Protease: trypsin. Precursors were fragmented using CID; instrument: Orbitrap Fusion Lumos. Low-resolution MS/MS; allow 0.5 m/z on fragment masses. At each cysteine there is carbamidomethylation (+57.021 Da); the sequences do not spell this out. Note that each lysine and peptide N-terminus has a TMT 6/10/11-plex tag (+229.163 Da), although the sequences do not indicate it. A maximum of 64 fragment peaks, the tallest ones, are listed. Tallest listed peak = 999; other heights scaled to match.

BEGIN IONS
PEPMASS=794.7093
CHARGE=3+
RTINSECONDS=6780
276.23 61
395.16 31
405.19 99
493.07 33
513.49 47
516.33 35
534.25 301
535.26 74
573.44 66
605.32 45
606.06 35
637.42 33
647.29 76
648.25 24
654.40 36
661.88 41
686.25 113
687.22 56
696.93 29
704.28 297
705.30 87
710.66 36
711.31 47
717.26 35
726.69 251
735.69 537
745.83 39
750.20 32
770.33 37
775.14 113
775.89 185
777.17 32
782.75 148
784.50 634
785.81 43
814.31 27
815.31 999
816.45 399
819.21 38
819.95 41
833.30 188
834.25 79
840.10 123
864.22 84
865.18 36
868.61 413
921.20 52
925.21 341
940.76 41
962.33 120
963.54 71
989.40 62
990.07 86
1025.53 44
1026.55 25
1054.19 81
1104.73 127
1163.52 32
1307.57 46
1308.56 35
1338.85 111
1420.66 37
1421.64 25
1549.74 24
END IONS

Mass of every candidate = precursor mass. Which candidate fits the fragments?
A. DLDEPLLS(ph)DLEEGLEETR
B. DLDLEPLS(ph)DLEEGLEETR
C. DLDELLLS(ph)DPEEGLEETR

Result: B, DLDLEPLS(ph)DLEEGLEETR.

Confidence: 99%
Peak annotations: 276.23: y2, 405.19: y3, 534.25: y4, 647.29: y5, 704.28: y6, 833.30: y7, 962.33: y8, 735.69: y12^2, 784.50: y13^2, 815.31: b5, 1025.53: b7, 1307.57: b9, 654.40: b9^2, 1420.66: b10, 1549.74: b11, 868.61: b13^2, 925.21: b14^2, 989.40: b15^2, 1054.19: b16^2, 1104.73: b17^2, 605.32: b9-98^2, 661.88: b10-98^2, 686.25: b4 or y6-18, 726.69: y12-18^2 or b11-98^2, 775.14: b11^2 or y13-18^2, 535.26: y4 13C, 648.25: y5 13C, 705.30: y6 13C, 816.45: b5 13C, 834.25: y7 13C, 1026.55: b7 13C, 1308.56: b9 13C, 1421.64: b10 13C